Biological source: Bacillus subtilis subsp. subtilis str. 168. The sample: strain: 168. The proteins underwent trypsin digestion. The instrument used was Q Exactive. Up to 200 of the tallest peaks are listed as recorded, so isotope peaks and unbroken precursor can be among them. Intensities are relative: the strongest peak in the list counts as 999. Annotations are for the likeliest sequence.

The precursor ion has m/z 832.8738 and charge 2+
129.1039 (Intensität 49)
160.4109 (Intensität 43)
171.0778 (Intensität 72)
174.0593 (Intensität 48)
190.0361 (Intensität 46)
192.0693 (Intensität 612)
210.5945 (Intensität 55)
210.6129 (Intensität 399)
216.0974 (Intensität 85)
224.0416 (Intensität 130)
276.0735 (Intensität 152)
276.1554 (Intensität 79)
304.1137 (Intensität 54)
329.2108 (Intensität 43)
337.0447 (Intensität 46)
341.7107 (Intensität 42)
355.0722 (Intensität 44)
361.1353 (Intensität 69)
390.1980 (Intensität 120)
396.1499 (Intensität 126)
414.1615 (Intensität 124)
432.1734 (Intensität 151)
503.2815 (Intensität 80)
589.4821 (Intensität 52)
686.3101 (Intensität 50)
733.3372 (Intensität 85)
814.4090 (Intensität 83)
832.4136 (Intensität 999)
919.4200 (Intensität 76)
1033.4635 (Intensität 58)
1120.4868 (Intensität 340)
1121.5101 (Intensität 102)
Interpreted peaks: 129.1039 y1-H2O, 216.0974 b3, 276.1554 y2, 304.1137 internal-STD, 361.1353 internal-GSTD, 390.1980 y3, 414.1615 b5-H2O, 432.1734 b5, 503.2815 y4, 733.3372 y6, 919.4200 y7, 1033.4635 y8, 1120.4868 y9
Assignment: AGSTDISNWDDINEK 0.99
Formula: C69H105N19O29
Precursor error: +0.3 ppm
Intensity explained: 30%
Backbone bonds with an ion: 9 of 14
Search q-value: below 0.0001
From protein: Uncharacterized lipoprotein YerH (yerH, O34629)
Protein's organism: Bacillus subtilis
Neutral mass: 1663.733 Da